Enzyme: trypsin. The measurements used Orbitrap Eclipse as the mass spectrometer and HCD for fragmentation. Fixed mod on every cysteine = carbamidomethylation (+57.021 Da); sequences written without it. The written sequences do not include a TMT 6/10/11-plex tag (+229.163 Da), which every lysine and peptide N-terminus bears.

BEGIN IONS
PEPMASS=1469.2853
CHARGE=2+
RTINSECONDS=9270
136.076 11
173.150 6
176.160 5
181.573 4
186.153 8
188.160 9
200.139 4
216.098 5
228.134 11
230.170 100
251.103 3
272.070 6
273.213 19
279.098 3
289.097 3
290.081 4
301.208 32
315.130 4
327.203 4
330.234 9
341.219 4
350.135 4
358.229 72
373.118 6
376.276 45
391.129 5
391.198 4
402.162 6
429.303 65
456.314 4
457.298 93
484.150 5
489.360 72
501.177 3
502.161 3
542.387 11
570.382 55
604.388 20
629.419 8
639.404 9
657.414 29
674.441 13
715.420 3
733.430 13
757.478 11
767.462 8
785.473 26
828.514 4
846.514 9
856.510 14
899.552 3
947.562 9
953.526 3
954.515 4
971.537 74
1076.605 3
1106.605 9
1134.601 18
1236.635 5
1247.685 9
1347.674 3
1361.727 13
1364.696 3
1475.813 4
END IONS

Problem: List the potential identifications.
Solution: AGVLSQADYLNLVQCETLEDLK
Probability: 0.99

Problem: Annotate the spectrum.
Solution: 136.08 = imm(Y), 200.14 = internal LN-CO, 216.10 = internal SQ, 228.13 = internal LN, 230.17 = tag ion, 251.10 = internal DY-CO, 272.07 = internal CE-H2O, 273.21 = a1, 279.10 = internal DY, 289.10 = internal QC, 290.08 = internal CE, 301.21 = b1, 315.13 = internal QAD, 327.20 = internal NLV, 330.23 = a2, 341.22 = internal LNL, 350.14 = internal ADY, 358.23 = b2, 373.12 = internal CET-H2O, 376.28 = y1, 391.13 = internal CET, 391.20 = internal YLN, 402.16 = internal SQAD, 429.30 = a3, 457.30 = b3, 489.36 = y2, 542.39 = a4, 570.38 = b4, 604.39 = y3, 629.42 = a5, 639.40 = b5-H2O, 657.41 = b5, 715.42 = y4-H2O, 733.43 = y4, 757.48 = a6, 767.46 = b6-H2O, 785.47 = b6, 828.51 = a7, 846.51 = y5, 856.51 = b7, 947.56 = y6, 953.53 = b8-H2O, 954.52 = b8-NH3, 971.54 = b8, 1076.61 = y7, 1106.61 = a9, 1134.60 = b9, 1236.64 = y8, 1247.69 = b10, 1347.67 = y9-NH3, 1361.73 = b11, 1364.70 = y9

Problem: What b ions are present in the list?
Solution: b1, b2, b3, b4, b5, b6, b7, b8, b9, b10 and b11.

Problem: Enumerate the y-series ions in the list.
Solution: y1, y2, y3, y4, y5, y6, y7, y8 and y9.

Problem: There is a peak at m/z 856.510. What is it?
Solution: The signal at m/z 856.510 corresponds to b7, namely the first 7 residues (AGVLSQA), charge 1+.